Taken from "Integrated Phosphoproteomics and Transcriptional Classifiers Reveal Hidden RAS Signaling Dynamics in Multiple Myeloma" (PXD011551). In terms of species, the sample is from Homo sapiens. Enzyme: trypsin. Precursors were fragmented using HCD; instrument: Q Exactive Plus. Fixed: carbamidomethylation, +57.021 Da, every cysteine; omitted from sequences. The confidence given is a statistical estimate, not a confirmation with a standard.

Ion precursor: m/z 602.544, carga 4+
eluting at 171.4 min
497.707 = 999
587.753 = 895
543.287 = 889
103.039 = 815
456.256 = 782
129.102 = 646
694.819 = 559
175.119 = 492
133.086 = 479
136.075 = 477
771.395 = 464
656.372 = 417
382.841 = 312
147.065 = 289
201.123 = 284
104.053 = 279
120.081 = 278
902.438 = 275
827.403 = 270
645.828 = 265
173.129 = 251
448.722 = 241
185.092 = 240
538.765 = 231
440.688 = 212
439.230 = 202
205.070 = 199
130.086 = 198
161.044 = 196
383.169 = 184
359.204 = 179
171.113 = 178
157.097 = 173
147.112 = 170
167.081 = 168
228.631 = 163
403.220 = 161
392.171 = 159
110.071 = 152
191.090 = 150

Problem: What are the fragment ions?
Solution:
175.119	y1
359.204	y3
456.256	y4
228.631	y4++
543.287	y5
656.372	y6
771.395	y7
902.438	y8
383.169	b6++
440.688	b7++
497.707	b8++
439.230	y4-NH3
448.722	b8-H3PO4++
587.753	b10-H2O++
694.819	b12-H2O++
827.403	b15-H3PO4++
157.097	int. SP-CO
167.081	int. SP-H2O
173.129	int. TV-CO
185.092	int. SP
201.123	int. TV
104.053	M immonium

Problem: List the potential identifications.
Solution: RRGS[Phospho]DIDNPTLTVMDISPPSR, probability 99%